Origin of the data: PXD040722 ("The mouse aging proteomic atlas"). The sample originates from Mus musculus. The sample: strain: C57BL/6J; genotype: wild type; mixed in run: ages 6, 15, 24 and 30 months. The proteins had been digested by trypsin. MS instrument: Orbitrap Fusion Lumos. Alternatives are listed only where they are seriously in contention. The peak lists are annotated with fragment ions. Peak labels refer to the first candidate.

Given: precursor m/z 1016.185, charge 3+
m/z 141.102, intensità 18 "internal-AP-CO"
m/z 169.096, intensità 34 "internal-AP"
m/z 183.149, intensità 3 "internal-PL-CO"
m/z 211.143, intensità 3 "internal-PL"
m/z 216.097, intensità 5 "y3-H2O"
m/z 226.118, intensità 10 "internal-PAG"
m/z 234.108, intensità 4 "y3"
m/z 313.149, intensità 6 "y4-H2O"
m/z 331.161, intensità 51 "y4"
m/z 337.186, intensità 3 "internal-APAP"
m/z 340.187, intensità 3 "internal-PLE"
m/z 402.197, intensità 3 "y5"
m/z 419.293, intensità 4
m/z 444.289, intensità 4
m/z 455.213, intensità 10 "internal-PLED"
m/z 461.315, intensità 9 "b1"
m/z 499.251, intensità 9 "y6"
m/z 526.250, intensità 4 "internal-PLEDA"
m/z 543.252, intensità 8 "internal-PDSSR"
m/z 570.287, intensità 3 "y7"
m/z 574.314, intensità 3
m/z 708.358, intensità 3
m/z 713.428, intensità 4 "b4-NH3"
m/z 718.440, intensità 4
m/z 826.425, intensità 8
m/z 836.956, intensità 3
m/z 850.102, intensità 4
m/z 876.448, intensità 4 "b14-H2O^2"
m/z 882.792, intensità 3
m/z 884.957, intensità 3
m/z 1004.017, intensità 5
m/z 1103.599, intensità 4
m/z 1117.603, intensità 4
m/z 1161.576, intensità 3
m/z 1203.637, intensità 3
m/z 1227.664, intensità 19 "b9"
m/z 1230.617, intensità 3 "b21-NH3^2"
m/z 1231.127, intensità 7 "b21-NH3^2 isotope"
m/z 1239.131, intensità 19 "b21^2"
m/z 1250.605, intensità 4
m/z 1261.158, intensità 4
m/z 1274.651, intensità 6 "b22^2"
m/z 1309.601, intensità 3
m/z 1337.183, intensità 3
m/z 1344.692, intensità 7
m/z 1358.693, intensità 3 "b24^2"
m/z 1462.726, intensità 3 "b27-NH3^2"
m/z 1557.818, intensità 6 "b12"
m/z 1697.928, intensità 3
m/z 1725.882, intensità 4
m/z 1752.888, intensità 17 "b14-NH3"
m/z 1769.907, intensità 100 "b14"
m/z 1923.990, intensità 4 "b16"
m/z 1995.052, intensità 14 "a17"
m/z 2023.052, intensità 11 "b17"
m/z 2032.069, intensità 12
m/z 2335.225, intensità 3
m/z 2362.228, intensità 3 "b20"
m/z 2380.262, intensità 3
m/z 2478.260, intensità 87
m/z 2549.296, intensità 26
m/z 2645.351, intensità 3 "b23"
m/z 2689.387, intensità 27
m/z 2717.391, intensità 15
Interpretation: (tmtpro)-RPTAPSTPDSSRPDPGVPLEDAPAPAGS, fairly confident, 90%
Modified residues: a TMTpro tag on the N-terminus | Chemical formula: C124[13C]7H209N35[15N]2O46 | Theoretical neutral mass: 3045.5328 Da | Explained intensity: 61% | Bonds covered: 12 of 27 | From protein: Membralin (Tmem259, Q8CIV2) | Position in protein: 547-574 | Measured neutral mass: 3045.533 Da | Residues whose order the peaks leave open: P2-D9, S10-R12, P13-D14, P15-G16, P18-E20, A26-S28